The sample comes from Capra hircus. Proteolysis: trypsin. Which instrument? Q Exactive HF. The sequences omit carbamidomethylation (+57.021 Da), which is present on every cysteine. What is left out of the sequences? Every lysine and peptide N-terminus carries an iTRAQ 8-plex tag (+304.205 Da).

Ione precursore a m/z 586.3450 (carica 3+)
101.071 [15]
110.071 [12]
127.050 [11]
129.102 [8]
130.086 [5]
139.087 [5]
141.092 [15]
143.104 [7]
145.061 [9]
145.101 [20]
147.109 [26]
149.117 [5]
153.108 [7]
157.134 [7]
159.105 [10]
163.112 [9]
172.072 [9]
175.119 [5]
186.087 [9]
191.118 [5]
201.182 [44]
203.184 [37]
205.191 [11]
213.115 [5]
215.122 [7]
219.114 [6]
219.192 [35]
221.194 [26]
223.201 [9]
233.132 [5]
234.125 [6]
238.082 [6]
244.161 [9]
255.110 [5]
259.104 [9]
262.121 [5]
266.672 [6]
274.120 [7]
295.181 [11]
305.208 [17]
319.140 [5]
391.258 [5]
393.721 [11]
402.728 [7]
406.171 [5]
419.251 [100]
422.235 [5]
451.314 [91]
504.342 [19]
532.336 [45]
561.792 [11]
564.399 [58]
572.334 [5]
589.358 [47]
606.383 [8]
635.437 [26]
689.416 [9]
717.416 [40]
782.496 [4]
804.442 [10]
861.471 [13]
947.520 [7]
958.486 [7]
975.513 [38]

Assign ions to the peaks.
m/z 451.314: y1 +K
m/z 564.399: y2 +L
m/z 635.437: y3 +A
m/z 782.496: y4 +F
m/z 419.251: b1 +N
m/z 532.336: b2 +L
m/z 589.358: b3 +G
m/z 717.416: b4 +Q
m/z 804.442: b5 +S
m/z 861.471: b6 +G
m/z 975.513: b7 +N
m/z 572.334: b3-NH3
m/z 958.486: b7-NH3
m/z 391.258: a1
m/z 504.342: a2
m/z 689.416: a4
m/z 947.520: a7
m/z 127.050: internal SG-H2O
m/z 145.061: internal SG
m/z 172.072: internal GN
m/z 186.087: internal GQ
m/z 259.104: internal SGN
m/z 319.140: internal GNF
m/z 406.171: internal SGNF
m/z 101.071: imm. Q

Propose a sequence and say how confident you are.
NLGQSGNFALK
Reliability: high

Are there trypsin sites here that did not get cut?
Zero missed sites.